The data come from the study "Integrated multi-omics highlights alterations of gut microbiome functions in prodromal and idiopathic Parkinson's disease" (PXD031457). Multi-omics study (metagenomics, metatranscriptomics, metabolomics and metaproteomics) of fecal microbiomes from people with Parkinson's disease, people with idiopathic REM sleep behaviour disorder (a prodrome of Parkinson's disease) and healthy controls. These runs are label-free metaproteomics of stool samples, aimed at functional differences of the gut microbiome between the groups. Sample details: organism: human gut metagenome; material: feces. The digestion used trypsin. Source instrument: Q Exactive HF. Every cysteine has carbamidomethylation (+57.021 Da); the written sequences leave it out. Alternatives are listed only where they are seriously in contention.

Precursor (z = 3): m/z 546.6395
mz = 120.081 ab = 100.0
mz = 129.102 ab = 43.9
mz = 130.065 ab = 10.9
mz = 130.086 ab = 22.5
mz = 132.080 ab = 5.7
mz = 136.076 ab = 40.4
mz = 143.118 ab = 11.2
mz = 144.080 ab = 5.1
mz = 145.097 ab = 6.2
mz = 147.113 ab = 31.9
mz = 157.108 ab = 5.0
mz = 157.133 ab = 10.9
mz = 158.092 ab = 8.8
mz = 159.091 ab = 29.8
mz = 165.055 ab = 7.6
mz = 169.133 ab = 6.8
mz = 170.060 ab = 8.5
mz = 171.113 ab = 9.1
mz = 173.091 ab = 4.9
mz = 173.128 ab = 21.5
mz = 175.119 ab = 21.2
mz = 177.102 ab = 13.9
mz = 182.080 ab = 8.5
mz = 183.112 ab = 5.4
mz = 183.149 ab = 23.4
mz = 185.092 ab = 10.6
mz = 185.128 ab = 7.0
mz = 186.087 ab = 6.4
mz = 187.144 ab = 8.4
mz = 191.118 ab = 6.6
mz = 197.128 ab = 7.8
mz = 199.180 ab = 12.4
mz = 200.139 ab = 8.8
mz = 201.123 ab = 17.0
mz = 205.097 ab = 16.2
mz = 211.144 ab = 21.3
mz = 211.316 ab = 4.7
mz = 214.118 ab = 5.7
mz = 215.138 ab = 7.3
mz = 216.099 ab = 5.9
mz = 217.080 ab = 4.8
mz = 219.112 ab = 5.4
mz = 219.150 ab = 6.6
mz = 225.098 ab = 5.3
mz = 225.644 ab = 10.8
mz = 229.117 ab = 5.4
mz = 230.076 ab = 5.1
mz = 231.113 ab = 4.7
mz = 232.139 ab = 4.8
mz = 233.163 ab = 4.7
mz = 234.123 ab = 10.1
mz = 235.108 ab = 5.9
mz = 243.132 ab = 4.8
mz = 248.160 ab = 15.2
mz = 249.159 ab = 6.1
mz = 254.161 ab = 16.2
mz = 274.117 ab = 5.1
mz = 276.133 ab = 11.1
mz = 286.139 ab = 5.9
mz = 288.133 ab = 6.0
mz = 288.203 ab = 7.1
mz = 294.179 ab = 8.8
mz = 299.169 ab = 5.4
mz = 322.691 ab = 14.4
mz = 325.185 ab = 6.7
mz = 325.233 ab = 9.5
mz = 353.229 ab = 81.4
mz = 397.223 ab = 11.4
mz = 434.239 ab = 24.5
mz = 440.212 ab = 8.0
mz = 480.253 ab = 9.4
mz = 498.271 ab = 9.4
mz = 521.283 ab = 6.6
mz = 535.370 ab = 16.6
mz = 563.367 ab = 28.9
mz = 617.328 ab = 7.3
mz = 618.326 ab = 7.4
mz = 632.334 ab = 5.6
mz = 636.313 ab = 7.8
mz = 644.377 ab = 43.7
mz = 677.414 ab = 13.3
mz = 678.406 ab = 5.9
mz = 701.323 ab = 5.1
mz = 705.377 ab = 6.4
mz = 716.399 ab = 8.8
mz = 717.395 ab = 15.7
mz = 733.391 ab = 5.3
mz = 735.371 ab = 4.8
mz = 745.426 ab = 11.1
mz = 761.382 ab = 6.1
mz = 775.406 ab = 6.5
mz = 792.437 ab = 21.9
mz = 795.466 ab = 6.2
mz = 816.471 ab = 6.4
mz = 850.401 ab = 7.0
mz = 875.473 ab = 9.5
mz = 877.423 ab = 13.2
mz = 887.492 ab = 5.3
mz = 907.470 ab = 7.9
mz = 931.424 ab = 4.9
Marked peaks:
| m/z | ion |
|---|---|
| 353.229 | b3+ |
| 129.102 | y1-H2O+ |
| 644.377 | y5+ |
| 147.113 | y1+ |
| 159.091 | imm W |
| 563.367 | b5+ |
| 434.239 | y3+ |
| 130.086 | y1-NH3+ |
| 792.437 | b7+ |
| 535.370 | a5+ |
| 254.161 | b2+ |
| 248.160 | y2+ |
| 322.691 | y5++ |
| 677.414 | b6+ |
| 397.223 | int(PLW) |
| 745.426 | y6+ |
| 225.644 | b4++ |
| 875.473 | b8-H2O+ |
| 325.233 | a3+ |
| 498.271 | int(TPLW) |
| 294.179 | int(PVP) |
| 440.212 | int(PLND) |
| 325.185 | int(PLN) |
| 775.406 | b7-NH3+ |
Best candidate: RPVPLNDTTPLWTK
ID confidence: confident
Alternative assignments: nothing close
Modified residues: none
Mass error: +1.8 ppm
Share of listed intensity explained: 40%
Bond coverage: 11 of 13
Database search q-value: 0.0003
Precursor neutral mass: 1636.897 Da
Order taken from the database: R1-P2, P10-L11